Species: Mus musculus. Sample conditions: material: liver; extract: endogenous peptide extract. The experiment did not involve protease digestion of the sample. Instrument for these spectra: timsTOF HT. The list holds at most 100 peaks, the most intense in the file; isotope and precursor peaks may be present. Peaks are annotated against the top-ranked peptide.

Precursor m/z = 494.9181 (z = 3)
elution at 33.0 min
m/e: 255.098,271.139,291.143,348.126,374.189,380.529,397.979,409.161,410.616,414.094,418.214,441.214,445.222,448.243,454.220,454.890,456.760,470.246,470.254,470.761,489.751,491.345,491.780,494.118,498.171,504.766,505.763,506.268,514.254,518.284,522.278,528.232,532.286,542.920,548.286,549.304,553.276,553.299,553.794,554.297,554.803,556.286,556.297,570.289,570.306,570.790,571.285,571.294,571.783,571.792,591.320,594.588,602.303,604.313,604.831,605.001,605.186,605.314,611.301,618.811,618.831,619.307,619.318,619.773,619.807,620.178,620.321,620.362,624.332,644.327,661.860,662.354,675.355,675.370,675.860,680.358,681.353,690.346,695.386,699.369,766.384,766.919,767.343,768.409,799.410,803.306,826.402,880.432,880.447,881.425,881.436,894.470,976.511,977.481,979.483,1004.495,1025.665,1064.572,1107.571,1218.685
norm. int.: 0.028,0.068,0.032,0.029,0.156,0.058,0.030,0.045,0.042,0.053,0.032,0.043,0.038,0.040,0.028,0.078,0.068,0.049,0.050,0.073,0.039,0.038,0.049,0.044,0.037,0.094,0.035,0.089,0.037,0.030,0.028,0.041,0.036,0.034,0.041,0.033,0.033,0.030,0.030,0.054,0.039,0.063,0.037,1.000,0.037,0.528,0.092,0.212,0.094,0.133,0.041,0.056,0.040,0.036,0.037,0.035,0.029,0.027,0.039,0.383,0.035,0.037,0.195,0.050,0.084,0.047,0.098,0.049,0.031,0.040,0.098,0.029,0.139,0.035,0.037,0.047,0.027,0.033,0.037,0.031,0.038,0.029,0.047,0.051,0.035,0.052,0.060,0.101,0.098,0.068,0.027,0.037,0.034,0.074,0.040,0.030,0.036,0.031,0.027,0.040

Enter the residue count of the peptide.
The peptide is 13 residues long.

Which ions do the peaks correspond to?
374.189 b3; 826.402 b7; 470.246 b8 2+; 505.763 b9 2+; 570.289 b10 2+; 618.811 b11 2+; 675.355 b12 2+; 570.790 b10 2+ 13C; 571.294 b10 2+ 13C2; 571.792 b10 2+ 13C3; 619.307 b11 2+ 13C; 619.318 b11 2+ 13C; 675.860 b12 2+ 13C

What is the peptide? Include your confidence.
MKNPFAHLAEPLD
Confidence: high, 99%
Other possibilities: none close

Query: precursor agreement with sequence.
Compared with the calculated m/z (494.9185), the error amounts to -0.8 ppm.

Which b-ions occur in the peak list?
b3, b7, b8, b9, b10, b11 and b12.